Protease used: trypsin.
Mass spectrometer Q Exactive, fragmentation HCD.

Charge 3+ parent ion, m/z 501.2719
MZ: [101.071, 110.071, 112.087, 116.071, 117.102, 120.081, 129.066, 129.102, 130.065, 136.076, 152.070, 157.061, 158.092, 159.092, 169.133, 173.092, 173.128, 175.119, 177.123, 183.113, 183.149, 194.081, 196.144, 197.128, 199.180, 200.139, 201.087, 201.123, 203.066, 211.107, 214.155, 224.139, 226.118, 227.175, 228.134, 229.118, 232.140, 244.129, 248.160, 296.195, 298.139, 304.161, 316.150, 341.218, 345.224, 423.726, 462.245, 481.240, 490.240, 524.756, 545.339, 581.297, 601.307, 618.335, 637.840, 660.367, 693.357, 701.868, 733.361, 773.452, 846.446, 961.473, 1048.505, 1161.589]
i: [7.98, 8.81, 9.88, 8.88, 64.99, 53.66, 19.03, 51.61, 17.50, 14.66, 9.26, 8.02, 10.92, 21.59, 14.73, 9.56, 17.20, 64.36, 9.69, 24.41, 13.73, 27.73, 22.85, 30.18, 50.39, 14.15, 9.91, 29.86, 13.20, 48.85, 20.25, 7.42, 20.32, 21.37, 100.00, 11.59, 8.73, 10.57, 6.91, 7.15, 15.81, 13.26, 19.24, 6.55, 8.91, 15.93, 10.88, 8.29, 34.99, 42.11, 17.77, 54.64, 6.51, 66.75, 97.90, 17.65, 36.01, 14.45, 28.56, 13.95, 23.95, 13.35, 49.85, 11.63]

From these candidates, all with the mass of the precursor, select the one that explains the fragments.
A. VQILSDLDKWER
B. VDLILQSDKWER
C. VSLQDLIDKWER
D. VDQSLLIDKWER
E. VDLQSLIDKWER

The answer is VQILSDLDKWER, option A. Matches among the b and y ions: 17 for A, 6 for B, 8 for C, 8 for D and 8 for E.

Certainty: very strong, 99%
Peak identities: {"175.12": "y1", "304.16": "y2", "490.24": "y3", "618.34": "y4", "733.36": "y5", "846.45": "y6", "423.73": "y6++", "961.47": "y7", "481.24": "y7++", "1048.51": "y8", "524.76": "y8++", "1161.59": "y9", "581.30": "y9++", "637.84": "y10++", "701.87": "y11++", "228.13": "b2", "341.22": "b3", "158.09": "y1-NH3", "601.31": "y4-NH3", "693.36": "y11-NH3++", "211.11": "b2-NH3", "200.14": "a2", "173.13": "internal LS-CO", "183.11": "internal LS-H2O", "199.18": "internal IL-CO", "201.12": "internal LS", "203.07": "internal SD", "227.18": "internal IL", "229.12": "internal DL", "244.13": "internal DK", "298.14": "internal LSD-H2O", "316.15": "internal LSD", "101.07": "immonium Q", "112.09": "immonium R-NH3", "159.09": "immonium W"}